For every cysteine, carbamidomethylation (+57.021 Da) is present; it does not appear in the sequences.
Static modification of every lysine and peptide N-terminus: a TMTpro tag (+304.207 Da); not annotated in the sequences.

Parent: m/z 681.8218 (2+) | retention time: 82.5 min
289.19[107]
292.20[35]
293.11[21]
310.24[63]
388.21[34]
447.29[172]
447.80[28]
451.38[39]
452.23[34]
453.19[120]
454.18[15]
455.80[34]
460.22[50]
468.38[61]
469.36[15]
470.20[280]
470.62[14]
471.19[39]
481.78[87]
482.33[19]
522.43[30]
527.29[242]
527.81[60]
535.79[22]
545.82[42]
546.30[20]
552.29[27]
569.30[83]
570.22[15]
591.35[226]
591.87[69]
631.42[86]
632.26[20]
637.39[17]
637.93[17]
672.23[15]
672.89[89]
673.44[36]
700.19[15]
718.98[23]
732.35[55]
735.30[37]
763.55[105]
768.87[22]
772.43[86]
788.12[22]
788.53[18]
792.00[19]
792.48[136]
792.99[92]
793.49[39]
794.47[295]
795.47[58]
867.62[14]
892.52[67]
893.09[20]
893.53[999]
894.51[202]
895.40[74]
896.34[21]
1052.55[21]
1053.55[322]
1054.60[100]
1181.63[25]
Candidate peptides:
1. YYYVCQY | 99%
Mods: only the fixed ones | Theoretical neutral mass: 1361.6287 Da | Precursor mass error: +0.3 ppm | Bonds covered: 6 of 6 | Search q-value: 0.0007 | Observed mass: 1361.629 Da | Termini: one end was not made by the enzyme
Fragment annotation: 292.20 (y2-H2O); 310.24 (y2); 453.19 (y3-NH3); 454.18 (y3-NH3 isotope); 468.38 (b1); 469.36 (b1 isotope); 470.20 (y3); 552.29 (y4-NH3); 569.30 (y4); 570.22 (y4 isotope); 631.42 (b2); 632.26 (b2 isotope); 672.89 (parent-H2O++); 732.35 (y5); 794.47 (b3); 795.47 (b3 isotope); 893.53 (b4); 894.51 (b4 isotope); 1053.55 (b5); 1054.60 (b5 isotope); 1181.63 (b6)

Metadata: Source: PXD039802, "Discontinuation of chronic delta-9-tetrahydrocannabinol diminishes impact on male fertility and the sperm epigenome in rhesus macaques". The sample under study is from Macaca mulatta. Experimental condition: run type: fraction series; material: seminal fluid; mixed conditions: pre-THC, moderate THC, heavy THC and post-discontinuation samples plus pooled reference. Proteolysis: trypsin. MS/MS acquired on Orbitrap Fusion. The fragment scans are low resolution (about ±0.5 m/z).